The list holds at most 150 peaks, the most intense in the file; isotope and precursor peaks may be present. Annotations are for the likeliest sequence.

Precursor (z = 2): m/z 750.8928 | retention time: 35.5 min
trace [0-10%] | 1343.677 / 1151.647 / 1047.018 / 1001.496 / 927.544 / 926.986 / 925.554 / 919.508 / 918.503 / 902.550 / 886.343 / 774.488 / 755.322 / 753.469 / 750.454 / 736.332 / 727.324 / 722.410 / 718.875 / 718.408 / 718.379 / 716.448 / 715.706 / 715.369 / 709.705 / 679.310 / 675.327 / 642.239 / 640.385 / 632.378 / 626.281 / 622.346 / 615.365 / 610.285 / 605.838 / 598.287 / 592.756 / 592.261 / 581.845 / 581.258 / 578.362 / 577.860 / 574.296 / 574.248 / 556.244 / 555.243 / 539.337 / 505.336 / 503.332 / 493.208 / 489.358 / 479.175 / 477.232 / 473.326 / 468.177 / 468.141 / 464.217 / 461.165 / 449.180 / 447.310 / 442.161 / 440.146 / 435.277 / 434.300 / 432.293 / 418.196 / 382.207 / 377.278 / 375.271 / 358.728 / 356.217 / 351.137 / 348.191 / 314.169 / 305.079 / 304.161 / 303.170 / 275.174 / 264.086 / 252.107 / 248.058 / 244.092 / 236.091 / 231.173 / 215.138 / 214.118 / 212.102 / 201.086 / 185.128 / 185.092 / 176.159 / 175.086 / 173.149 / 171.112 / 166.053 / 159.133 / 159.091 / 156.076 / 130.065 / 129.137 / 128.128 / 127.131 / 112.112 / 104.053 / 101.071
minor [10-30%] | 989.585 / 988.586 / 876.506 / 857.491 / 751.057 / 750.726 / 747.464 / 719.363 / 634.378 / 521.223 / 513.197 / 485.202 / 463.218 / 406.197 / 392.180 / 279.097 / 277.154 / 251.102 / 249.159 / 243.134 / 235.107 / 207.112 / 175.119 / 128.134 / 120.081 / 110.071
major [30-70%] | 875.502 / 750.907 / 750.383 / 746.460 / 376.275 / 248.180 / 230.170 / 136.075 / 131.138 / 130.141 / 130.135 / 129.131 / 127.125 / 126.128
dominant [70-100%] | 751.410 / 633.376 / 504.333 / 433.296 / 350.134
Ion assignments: 126.128 tag reporter, 127.125 tag reporter, 127.131 tag reporter, 128.128 tag reporter, 128.134 tag reporter, 129.131 tag reporter, 129.137 tag reporter, 130.135 tag reporter, 130.141 tag reporter, 131.138 tag reporter, 136.075 imm(Y), 201.086 internal EA, 207.112 a2, 215.138 internal LE-CO, 230.170 whole tag, 231.173 whole tag 13C, 235.107 b2, 243.134 internal LE, 249.159 internal YL-CO, 251.102 internal YD-CO, 252.107 internal YD-CO 13C, 277.154 internal YL, 279.097 internal YD, 314.169 internal IEA, 350.134 b3, 351.137 b3 13C, 356.217 internal LEI, 376.275 y1, 377.278 y1 13C, 392.180 internal DYL, 406.197 internal YLE, 433.296 y2, 434.300 y2 13C, 442.161 internal YDY, 485.202 a4, 504.333 y3, 505.336 y3 13C, 513.197 b4, 521.223 internal DYLE, 555.243 internal YDYL, 598.287 a5, 615.365 y4-H2O, 626.281 b5, 633.376 y4, 634.378 y4 13C, 715.369 y10(2+), 727.324 a6, 746.460 y5, 747.464 y5 13C, 755.322 b6, 857.491 y6-H2O, 875.502 y6, 876.506 y6 13C, 988.586 y7, 989.585 y7 13C, 1151.647 y8
First choice: AYDYLEIEAGK(+229.16) [99%]
PTMs: a TMT 6/10/11-plex tag on K11; Elemental formula: C66[13C]4H106N13[15N]O22; Theoretical neutral mass: 1499.7711 Da; Error: -0.0 ppm; Intensity explained: 68%; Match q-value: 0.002; Precursor neutral mass: 1499.771 Da; Order taken from the database: none

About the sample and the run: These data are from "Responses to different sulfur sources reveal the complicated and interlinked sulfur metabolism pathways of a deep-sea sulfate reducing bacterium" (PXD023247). The analysed material came from Oceanidesulfovibrio marinus. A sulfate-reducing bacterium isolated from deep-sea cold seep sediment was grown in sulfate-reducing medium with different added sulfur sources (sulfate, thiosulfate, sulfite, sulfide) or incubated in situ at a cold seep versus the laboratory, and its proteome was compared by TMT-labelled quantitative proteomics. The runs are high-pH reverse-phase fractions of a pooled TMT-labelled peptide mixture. Conditions of this sample: run type: fraction series; strain: CS1; material: cells. The protease used was trypsin. The instrument was Q Exactive Plus, and the fragmentation method was HCD.